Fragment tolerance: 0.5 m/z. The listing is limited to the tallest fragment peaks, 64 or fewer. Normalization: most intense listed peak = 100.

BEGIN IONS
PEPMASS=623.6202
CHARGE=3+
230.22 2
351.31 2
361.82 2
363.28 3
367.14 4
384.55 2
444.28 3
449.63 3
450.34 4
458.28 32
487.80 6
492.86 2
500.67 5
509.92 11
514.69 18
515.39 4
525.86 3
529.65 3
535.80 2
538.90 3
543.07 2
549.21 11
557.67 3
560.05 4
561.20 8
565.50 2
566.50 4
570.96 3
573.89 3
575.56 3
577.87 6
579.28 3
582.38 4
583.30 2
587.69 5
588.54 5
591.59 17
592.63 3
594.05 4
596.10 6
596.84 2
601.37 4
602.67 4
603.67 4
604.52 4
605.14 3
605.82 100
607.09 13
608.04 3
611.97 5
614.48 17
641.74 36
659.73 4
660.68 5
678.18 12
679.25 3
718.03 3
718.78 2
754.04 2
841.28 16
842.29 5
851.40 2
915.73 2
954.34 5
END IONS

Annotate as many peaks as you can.
549.21 y5, 678.18 y6, 841.28 y7, 954.34 y8, 367.14 b1, 601.37 b3, 458.28 b6 2+, 514.69 b7 2+, 679.25 y6 iso1, 842.29 y7 iso1

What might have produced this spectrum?
(tmt)-HSM(ox)QGEIYEDAMGR
Confidence: 99%

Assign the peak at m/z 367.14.
The peak at m/z 367.14 is b1: the first residue (H), charge 1+.